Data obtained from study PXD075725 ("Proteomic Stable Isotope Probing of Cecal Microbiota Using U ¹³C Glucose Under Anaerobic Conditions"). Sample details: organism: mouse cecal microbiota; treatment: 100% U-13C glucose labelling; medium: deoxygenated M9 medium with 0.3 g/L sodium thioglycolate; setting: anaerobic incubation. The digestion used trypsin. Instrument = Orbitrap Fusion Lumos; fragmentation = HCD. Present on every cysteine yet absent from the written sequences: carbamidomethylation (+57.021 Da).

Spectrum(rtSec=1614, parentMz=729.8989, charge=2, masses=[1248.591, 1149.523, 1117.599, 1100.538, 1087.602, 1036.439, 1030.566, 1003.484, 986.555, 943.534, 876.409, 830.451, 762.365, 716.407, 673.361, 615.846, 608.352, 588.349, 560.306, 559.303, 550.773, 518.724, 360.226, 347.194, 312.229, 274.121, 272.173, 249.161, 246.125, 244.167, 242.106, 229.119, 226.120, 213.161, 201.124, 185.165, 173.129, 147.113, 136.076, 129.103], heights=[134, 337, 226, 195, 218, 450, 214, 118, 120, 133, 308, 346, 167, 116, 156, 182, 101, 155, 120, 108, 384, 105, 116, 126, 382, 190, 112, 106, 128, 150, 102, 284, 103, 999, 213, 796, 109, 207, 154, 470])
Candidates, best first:
1. IDLSSLNQSTRPK: confident, 99%
Modifications: none | Error: -0.4 ppm | Intensity explained: 32% | Bonds covered: 10 of 12 | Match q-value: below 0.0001 | Measured neutral mass: 1457.783 Da
Peak assignments: 129.103 -> y1-H2O+, 147.113 -> y1+, 201.124 -> a2+, 229.119 -> b2+, 244.167 -> y2+, 559.303 -> y10++, 588.349 -> y5+, 615.846 -> y11++, 673.361 -> y12++, 716.407 -> y6+, 830.451 -> y7+, 943.534 -> y8+, 1030.566 -> y9+, 1117.599 -> y10+
Further peaks fit a co-eluting peptide: VLVLCNSDAEAAAK, 2+, precursor 730.87. Ions: 213.161 -> b2+, 312.229 -> b3+, 360.226 -> y4+, 560.306 -> y6+, 762.365 -> y8+, 876.409 -> y9+, 1036.439 -> y10+, 1149.523 -> y11+, 1248.591 -> y12+